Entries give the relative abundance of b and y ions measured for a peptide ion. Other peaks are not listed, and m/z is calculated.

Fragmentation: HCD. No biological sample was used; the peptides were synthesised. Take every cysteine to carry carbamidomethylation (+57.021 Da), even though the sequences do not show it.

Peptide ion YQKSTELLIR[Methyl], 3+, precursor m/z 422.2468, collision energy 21
1. (189.1346, 0.100) <y1>
2. (208.1550, 0.130) <y3^2>
3. (264.6970, 0.150) <y4^2>
4. (292.1292, 0.150) <b2>
5. (302.2187, 0.610) <y2>
6. (304.6556, 0.050) <b5^2>
7. (369.1768, 0.240) <b6^2>
8. (415.3027, 1.000) <y3>
9. (420.2242, 0.010) <b3>
10. (425.7189, 0.200) <b7^2>
11. (482.2609, 0.040) <b8^2>
12. (487.3057, 0.550) <y8^2>
13. (507.2562, 0.010) <b4>
14. (528.3868, 0.620) <y4>
15. (551.3350, 0.230) <y9^2>
16. (608.3038, 0.040) <b5>
17. (657.4294, 0.100) <y5>
18. (737.3464, 0.340) <b6>
19. (758.4771, 0.020) <y6>
20. (845.5091, 0.060) <y7>
21. (850.4305, 0.190) <b7>

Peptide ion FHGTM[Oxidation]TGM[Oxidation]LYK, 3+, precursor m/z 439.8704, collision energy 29
1. (147.1128, 0.720) <y1>
2. (285.1346, 0.970) <b2>
3. (285.6514, 0.050) <y4^2>
4. (295.6232, 0.130) <b5^2>
5. (310.1761, 0.770) <y2>
6. (342.1561, 0.140) <b3>
7. (346.1471, 0.050) <b6^2>
8. (364.6860, 0.060) <y6^2>
9. (374.6578, 0.060) <b7^2>
10. (423.2602, 0.520) <y3>
11. (443.2037, 0.480) <b4>
12. (448.1755, 0.040) <b8^2>
13. (570.2956, 0.510) <y4>
14. (590.2391, 0.250) <b5>
15. (627.3171, 1.000) <y5>
16. (728.3647, 0.490) <y6>
17. (748.3083, 0.120) <b7>
18. (895.3437, 0.100) <b8>
19. (1008.4277, 0.030) <b9>

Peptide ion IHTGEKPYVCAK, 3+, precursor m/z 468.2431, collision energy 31
1. (147.1128, 0.155) <y1>
2. (218.1499, 0.134) <y2>
3. (251.1503, 1.000) <b2>
4. (352.1979, 0.113) <b3>
5. (369.1862, 0.845) <y6^2>
6. (378.1806, 0.330) <y3>
7. (382.2085, 0.021) <b7^2>
8. (409.2194, 0.021) <b4>
9. (433.2336, 0.134) <y7^2>
10. (463.7402, 0.010) <b8^2>
11. (477.2490, 0.351) <y4>
12. (497.7549, 0.021) <y8^2>
13. (513.2744, 0.031) <b9^2>
14. (526.2657, 0.155) <y9^2>
15. (538.2620, 0.093) <b5>
16. (576.7896, 0.845) <y10^2>
17. (628.8082, 0.010) <b11^2>
18. (640.3123, 0.320) <y5>
19. (645.3190, 0.134) <y11^2>
20. (666.3569, 0.031) <b6>
21. (737.3651, 0.742) <y6>
22. (865.4600, 0.052) <y7>
23. (994.5026, 0.010) <y8>
24. (1051.5240, 0.031) <y9>
25. (1152.5718, 0.010) <y10>

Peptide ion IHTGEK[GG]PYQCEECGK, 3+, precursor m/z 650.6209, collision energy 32
1. (147.1128, 0.070) <y1>
2. (204.1343, 0.180) <y2>
3. (251.1503, 0.980) <b2>
4. (352.1979, 0.170) <b3>
5. (364.1649, 0.310) <y3>
6. (390.7036, 0.060) <b6^2>
7. (391.6440, 0.040) <y6^2>
8. (439.2299, 0.030) <b7^2>
9. (455.6733, 0.040) <y7^2>
10. (493.2075, 0.200) <y4>
11. (520.7616, 0.060) <b8^2>
12. (538.2620, 0.140) <b5>
13. (585.7313, 0.290) <y9^2>
14. (622.2501, 0.220) <y5>
15. (706.8003, 0.150) <y10^2>
16. (780.3999, 0.230) <b6>
17. (782.2808, 0.920) <y6>
18. (793.8488, 0.070) <b12^2>
19. (850.3561, 0.150) <y13^2>
20. (910.3394, 0.450) <y7>
21. (918.8856, 0.050) <y14^2>
22. (1073.4027, 0.280) <y8>
23. (1170.4554, 1.000) <y9>